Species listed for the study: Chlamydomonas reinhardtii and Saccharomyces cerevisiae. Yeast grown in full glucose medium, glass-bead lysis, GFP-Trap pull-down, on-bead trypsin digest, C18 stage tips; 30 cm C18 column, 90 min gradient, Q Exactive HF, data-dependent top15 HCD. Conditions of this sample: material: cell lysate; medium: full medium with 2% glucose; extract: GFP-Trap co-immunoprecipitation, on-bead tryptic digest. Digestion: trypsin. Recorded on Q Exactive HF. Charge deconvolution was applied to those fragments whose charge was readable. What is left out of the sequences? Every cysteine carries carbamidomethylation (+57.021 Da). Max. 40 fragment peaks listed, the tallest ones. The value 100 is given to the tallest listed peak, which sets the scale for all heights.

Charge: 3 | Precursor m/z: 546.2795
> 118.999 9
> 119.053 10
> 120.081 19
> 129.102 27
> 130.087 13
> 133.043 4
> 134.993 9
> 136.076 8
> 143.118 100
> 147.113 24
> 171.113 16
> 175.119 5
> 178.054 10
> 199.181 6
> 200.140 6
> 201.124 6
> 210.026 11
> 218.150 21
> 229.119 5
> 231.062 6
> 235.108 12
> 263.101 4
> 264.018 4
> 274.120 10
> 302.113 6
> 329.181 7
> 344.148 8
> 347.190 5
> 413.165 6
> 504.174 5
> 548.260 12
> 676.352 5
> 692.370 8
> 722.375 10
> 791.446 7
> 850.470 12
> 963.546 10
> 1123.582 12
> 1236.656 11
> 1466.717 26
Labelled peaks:
| m/z | ion |
|---|---|
| 147.11 | y1+ +K |
| 218.15 | y2+ +A |
| 347.19 | y3+ +E |
| 722.38 | y6+ +EFV |
| 850.47 | y7+ +K |
| 963.55 | y8+ +L |
| 1123.58 | y9+ +C |
| 1236.66 | y10+ +L |
| 676.35 | y11++ +D |
| 1466.72 | y12+ +D |
| 171.11 | b2+ +GI |
| 129.10 | y1-H2O+ |
| 130.09 | y1-NH3+ |
| 200.14 | y2-H2O+ |
| 201.12 | y2-NH3+ |
| 329.18 | y3-H2O+ |
| 143.12 | a2+ |
| 229.12 | int. ID |
| 231.06 | int. DD |
| 274.12 | int. LC |
| 344.15 | int. IDD |
| 504.17 | int. DDLC |
| 120.08 | imm(F) |
| 133.04 | imm(C(cam)) |
Leading candidate: GIDDLCLKEFVEAK - 99%
Mods: only the fixed ones; Formula: C72H117N17O24S; Precursor error: -0.7 ppm; Matched intensity: 74%; Backbone bonds with an ion: 10 of 13; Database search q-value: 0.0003; From protein: T-complex protein 1 subunit alpha (TCP1, P12612); Position in protein: 301-314; Protein's organism: Saccharomyces cerevisiae; Measured neutral mass: 1635.817 Da; Stretches of unproven order: G1-I2, E9-V11